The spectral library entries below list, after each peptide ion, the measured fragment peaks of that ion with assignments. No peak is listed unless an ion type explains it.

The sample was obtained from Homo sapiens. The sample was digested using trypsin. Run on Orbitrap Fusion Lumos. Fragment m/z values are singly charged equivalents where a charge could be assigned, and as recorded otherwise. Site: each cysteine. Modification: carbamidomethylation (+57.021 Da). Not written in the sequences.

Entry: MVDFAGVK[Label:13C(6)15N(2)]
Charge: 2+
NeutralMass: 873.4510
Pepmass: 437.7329
mz_array: [120.081, 137.117, 155.127, 203.121, 231.115, 311.217, 382.254, 391.162, 529.323, 644.351, 743.418]
intensity_array: [572, 93, 173, 728, 90, 97, 82, 186, 192, 999, 517]
label: ["imm F", "y1-H2O", "y1", "a2", "b2", "y3", "y4", "int. DFAG", "y5", "y6", "y7"]
Confidence: very high, 99%

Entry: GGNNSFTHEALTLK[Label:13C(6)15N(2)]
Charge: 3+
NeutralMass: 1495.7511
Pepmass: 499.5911
mz_array: [110.071, 115.050, 120.081, 137.117, 155.127, 172.072, 185.128, 229.094, 268.211, 369.260, 482.344, 493.592, 553.384, 568.819, 682.425, 819.484, 920.533, 1067.603, 1154.635, 1251.658, 1268.680, 1365.696, 1382.723]
intensity_array: [191, 309, 225, 270, 267, 123, 135, 232, 88, 129, 105, 119, 139, 130, 255, 623, 860, 622, 999, 556, 687, 608, 678]
label: ["imm H", "b2", "imm F", "y1-H2O", "y1", "int. GN", "int. AL", "b3", "y2", "y3", "y4", "p-H2O³⁺", "y5", "y10-H2O²⁺", "y6", "y7", "y8", "y9", "y10", "y11-NH3", "y11", "y12-NH3", "y12"]
Confidence: very high, 99%

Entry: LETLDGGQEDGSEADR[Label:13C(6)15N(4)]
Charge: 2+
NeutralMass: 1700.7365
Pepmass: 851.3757
mz_array: [185.127, 215.139, 243.134, 300.154, 326.171, 330.166, 344.182, 371.191, 439.254, 554.283, 644.287, 679.791, 730.311, 759.315, 888.358, 1016.414, 1073.437, 1112.441, 1130.459, 1228.462, 1245.486, 1358.570, 1459.617]
intensity_array: [99, 178, 248, 60, 109, 61, 266, 64, 25, 34, 258, 28, 60, 179, 152, 95, 260, 50, 810, 56, 999, 229, 251]
label: ["y1", "a2", "b2", "y2", "b3-H2O", "int. TLD", "b3", "y3", "b4-H2O", "b5-H2O", "y6", "y13²⁺", "y14²⁺", "y7", "y8", "y9", "y10", "y11-H2O", "y11", "y12-NH3", "y12", "y13", "y14"]
Confidence: very high, 99%

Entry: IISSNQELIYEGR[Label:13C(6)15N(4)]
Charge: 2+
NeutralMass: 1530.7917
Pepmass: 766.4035
mz_array: [199.180, 227.175, 242.149, 258.108, 371.191, 534.255, 647.336, 760.424, 889.466, 1017.520, 1131.567, 1218.600, 1305.632]
intensity_array: [331, 121, 99, 50, 99, 232, 165, 177, 238, 110, 100, 146, 999]
label: ["a2", "b2", "y2", "int. QE", "y3", "y4", "y5", "y6", "y7", "y8", "y9", "y10", "y11"]
Confidence: very high, 99%

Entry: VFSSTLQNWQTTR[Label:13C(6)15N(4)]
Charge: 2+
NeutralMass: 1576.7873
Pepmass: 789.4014
mz_array: [120.081, 159.092, 219.149, 235.108, 247.144, 334.176, 387.222, 515.282, 701.359, 798.377, 815.405, 943.461, 1056.545, 1157.594, 1227.607, 1244.625, 1314.638, 1331.658]
intensity_array: [211, 37, 333, 68, 389, 90, 104, 169, 173, 106, 443, 942, 490, 310, 82, 530, 68, 999]
label: ["imm F", "imm W", "a2", "int. FS", "b2", "b3", "y3", "y4", "y5", "y6-NH3", "y6", "y7", "y8", "y9", "y10-NH3", "y10", "y11-NH3", "y11"]
Confidence: very high, 99%